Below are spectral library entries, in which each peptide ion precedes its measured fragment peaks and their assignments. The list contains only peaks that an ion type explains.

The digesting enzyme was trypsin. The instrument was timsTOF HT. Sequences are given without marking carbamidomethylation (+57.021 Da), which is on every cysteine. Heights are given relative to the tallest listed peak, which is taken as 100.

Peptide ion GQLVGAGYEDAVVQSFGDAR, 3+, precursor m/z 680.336
[246.156,5] <y2>
[299.173,8] <b3>
[361.177,7] <y3>
[381.685,5] <y7-H2O²⁺>
[385.209,5] <int(DAVV)>
[398.238,9] <b4>
[418.207,12] <y4>
[431.711,7] <y8-NH3²⁺>
[526.300,8] <b6>
[565.273,13] <y5>
[652.304,92] <y6>
[728.844,8] <y13²⁺>
[746.375,7] <b8>
[762.357,6] <y7-H2O>
[763.329,27] <y7-NH3>
[780.363,100] <y7>
[862.391,13] <y8-NH3>
[870.913,8] <y17²⁺>
[879.428,63] <y8>
[978.498,12] <y9>
[1061.493,12] <b11>
[1160.551,7] <b12>
[1164.572,5] <y11>
[1641.764,10] <y16>
[1722.796,9] <y17-H2O>
Probability: 0.99